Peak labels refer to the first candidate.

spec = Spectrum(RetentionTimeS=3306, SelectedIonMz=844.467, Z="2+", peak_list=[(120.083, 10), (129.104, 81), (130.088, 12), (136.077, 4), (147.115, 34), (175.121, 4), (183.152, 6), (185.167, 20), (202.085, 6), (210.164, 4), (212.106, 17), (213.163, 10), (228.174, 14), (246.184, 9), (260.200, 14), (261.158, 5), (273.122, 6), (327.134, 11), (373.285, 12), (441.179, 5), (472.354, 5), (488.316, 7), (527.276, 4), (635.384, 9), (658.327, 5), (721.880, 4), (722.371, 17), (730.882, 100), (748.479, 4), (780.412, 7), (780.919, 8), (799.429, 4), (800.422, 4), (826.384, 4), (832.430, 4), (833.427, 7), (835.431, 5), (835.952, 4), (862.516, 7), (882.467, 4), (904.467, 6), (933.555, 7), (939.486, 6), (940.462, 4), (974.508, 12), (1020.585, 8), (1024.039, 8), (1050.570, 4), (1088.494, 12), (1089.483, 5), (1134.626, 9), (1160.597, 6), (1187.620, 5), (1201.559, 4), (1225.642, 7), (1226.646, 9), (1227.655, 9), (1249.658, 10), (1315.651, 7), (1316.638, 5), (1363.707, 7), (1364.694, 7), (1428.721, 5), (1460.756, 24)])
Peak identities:
y1 +K	147.115
y2 +I	260.200
y3 +L	373.285
y4 +D	488.316
y5 +F	635.384
y7 +NL	862.516
y8 +A	933.555
y9 +S	1020.585
y10 +N	1134.626
y11 +D	1249.658
y12 +N	1363.707
y13 +P	1460.756
y13++	730.882
y14++ +V	780.412
b2 +KV	228.174
b9	940.462
b10++ +L	527.276
b12 +FD	1315.651
b12++	658.327
b13 +L	1428.721
y1-H2O	129.104
y1-NH3	130.088
y13-H2O++	721.880
y13-NH3++	722.371
b2-H2O	210.164
p-NH3++	835.952
internal-NS	202.085
internal-PN	212.106
internal-NSA	273.122
internal-PND	327.134
internal-PNDN	441.179
imm F	120.083
y14++ isotope	780.919
Sequences that fit:
* KVPNDNSANLFDLIK 99%
PTMs: none
Elemental formula: C75H122N20O24
Calculated mass: 1686.8941 Da
Bonds covered: 14 of 14
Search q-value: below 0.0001
Source protein: PTS system mannose-specific EIIAB component (KII88_09040, A0AB35G189)
Neutral mass: 1686.919 Da

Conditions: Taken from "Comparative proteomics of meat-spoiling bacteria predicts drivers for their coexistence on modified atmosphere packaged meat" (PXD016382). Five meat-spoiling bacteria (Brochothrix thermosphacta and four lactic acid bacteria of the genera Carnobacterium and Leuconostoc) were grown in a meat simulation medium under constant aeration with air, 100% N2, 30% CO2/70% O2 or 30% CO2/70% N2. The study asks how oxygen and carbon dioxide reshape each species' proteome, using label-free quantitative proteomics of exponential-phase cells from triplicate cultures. Enzymatic digestion was performed using trypsin. Fragment spectra were generated by HCD and measured on Q Exactive HF-X.